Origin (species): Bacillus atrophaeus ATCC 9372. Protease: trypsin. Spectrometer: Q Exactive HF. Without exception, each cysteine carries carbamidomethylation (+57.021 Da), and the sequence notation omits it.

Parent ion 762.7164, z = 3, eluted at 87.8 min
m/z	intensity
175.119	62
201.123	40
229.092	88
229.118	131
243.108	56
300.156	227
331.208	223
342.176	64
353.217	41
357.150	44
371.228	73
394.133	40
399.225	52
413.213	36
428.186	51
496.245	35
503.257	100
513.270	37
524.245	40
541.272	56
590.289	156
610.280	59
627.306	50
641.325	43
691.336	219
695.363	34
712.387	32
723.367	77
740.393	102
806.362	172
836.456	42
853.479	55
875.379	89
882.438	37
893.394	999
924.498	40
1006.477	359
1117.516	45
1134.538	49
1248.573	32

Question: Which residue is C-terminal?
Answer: Arginine, symbol R.

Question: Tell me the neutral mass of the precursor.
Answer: The neutral mass is 2285.127 Da, from (m/z − 1.00728) × 3.

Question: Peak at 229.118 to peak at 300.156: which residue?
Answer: The residue matching the gap of 71.038 is alanine (A), residue mass 71.037.

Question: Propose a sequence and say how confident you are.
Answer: LDAVNGGIIANNQISDTSGDGVR (prob. 99%)

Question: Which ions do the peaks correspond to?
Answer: y1 175.119, a2 201.123, int(NN) 229.092, b2 229.118, int(NQ) 243.108, b3 300.156, y3 331.208, int(AVNG) 342.176, int(NNQ) 357.150, a4 371.228, b4 399.225, int(IANN) 413.213, int(ANNQ) 428.186, y5 503.257, b5 513.270, y6 590.289, b7-17 610.280, b7 627.306, y7 691.336, b8-17 723.367, b8 740.393, y8 806.362, b9-17 836.456, b9 853.479, y9-18 875.379, y9 893.394, y10 1006.477, y11-17 1117.516, y11 1134.538, y12 1248.573

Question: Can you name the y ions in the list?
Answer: y1, y3, y5, y6, y7, y8, y9, y10, y11 and y12.

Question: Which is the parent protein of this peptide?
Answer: Uncharacterized protein (BATR1942_03655, A0ABM5LV06), residues 468 to 490.

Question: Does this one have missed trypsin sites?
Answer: No, none.

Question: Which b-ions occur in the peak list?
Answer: b2, b3, b4, b5, b7, b8 and b9.